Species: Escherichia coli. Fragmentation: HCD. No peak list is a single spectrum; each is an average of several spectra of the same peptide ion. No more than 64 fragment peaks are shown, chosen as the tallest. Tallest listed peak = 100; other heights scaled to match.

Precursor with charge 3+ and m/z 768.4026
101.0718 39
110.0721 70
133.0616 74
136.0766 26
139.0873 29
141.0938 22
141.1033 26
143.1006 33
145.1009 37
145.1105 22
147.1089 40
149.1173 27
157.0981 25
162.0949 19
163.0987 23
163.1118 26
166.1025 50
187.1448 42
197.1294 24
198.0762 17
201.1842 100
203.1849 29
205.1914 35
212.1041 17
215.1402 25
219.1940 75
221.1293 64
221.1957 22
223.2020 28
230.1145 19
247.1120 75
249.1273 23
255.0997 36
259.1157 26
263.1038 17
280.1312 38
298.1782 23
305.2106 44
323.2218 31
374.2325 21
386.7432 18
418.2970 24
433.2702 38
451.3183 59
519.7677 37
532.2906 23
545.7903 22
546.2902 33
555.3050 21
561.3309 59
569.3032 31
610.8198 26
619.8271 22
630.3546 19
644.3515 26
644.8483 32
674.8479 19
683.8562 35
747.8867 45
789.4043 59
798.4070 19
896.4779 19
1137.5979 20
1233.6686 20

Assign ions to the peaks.
y1+ +N (133.0616); y2+ +F (280.1312); b1+ +(+304.21)-Q (433.2702); b2+ +Q (561.3309); b7++ (519.7677); b8+ +V (1137.5979); b8++ (569.3032); b9++ +T (619.8271); b10++ +Q (683.8562); b11++ +Q (747.8867); b12++ +T (798.4070); y2-NH3+ (263.1038); b9-H2O++ (610.8198); b10-H2O++ (674.8479); b12-H2O++ (789.4043); b14-H2O++ (896.4779); imm(Q) (101.0718); imm(H) (110.0721); tag ion (305.2106)

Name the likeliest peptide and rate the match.
(+304.21)-QQPGHEGVTQQTLTLTFN - secure, 99%

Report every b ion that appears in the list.
b1, b2, b7, b8, b9, b10, b11 and b12.

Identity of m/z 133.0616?
The m/z 133.0616 peak is y1+, meaning the last residue (N), charge 1+.

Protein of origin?
Outer membrane protein assembly factor BamE (bamE, P0A937), residues 79 to 96.